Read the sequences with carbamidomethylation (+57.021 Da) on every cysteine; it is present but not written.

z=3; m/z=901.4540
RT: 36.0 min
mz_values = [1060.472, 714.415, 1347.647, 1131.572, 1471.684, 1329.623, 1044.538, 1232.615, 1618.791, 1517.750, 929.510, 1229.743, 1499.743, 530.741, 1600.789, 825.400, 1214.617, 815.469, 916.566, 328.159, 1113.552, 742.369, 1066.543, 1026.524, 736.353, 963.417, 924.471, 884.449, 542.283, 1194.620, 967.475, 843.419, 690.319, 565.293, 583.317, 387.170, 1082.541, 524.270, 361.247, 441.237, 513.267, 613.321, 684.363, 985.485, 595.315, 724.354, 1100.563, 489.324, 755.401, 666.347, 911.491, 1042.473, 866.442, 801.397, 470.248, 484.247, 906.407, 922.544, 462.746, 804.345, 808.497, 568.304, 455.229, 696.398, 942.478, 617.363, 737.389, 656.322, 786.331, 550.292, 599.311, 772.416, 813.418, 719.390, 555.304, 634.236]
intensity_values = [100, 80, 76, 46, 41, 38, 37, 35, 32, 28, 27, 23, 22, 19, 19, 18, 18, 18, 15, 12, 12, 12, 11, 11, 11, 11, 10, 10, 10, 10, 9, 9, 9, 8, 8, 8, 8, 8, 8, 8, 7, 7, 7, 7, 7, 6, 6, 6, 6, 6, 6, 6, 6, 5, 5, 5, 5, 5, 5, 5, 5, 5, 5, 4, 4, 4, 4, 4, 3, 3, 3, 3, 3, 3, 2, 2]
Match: AAPETLTAETVTGIDTSDNTPQQTIK
Certainty: 0.99
Monoisotopic mass: 2701.3294 Da
Intensity explained: 60%
Stretches of unproven order: A1-L6, G13-I14, T24-K26
Annotated peaks:
y3+ 361.247
internal PETL 441.237
internal TPQQ 455.229
internal PETLT 542.283
b6-H2O+ 565.293
b6+ 583.317
internal PETLTA 613.321
y5+ 617.363
b7-H2O+ 666.347
b7+ 684.363
y6-H2O+ 696.398
y6+ 714.415
b8-H2O+ 737.389
b8+ 755.401
y15-NH3++ 801.397
y7+ 815.469
b9-H2O+ 866.442
b9+ 884.449
y8-H2O+ 911.491
y8+ 929.510
b10-H2O+ 967.475
b10+ 985.485
y9-H2O+ 1026.524
y9+ 1044.538
b11-H2O+ 1066.543
y10-H2O+ 1113.552
y10+ 1131.572
y11-H2O+ 1214.617
y11+ 1232.615
y12-H2O+ 1329.623
y12+ 1347.647
y14-H2O+ 1499.743
y14+ 1517.750
y15-H2O+ 1600.789
y15+ 1618.791

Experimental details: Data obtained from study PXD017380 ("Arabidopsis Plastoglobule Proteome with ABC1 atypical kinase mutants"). The sample comes from Arabidopsis thaliana. Recorded for this sample: strain: Col-0; time: 2.5 weeks growth; medium: soil, 16 hour photoperiod. The digesting enzyme was trypsin. Mass spectrometer used: Q Exactive.